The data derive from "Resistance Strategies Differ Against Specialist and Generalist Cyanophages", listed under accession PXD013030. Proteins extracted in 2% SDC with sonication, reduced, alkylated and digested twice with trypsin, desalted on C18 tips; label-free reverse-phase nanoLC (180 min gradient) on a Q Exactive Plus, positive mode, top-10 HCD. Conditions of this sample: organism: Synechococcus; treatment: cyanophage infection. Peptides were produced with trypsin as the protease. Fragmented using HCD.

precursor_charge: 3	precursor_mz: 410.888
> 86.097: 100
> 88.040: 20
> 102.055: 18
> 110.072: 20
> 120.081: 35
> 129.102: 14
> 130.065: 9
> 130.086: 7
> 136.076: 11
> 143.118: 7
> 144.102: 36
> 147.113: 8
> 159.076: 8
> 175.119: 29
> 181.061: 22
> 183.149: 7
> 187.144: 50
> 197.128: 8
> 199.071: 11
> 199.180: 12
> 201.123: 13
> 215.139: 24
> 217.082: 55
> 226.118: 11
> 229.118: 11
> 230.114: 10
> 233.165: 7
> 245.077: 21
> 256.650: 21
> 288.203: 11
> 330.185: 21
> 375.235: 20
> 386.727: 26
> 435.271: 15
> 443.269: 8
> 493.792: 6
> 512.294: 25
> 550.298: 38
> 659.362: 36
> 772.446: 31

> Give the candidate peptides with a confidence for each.
DETIIFHSLR (99%)

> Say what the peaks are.
y1: 175.119
y2: 288.203
y3: 375.235
y4: 512.294
y4^2: 256.650
y5: 659.362
y5^2: 330.185
y6: 772.446
y6^2: 386.727
y7^2: 443.269
y8^2: 493.792
b2: 245.077
a1: 88.040
a2: 217.082
int(TI-CO): 187.144
int(TI-H2O): 197.128
int(SL): 201.123
int(TI): 215.139
imm L/I: 86.097
imm E: 102.055
imm H: 110.072
imm F: 120.081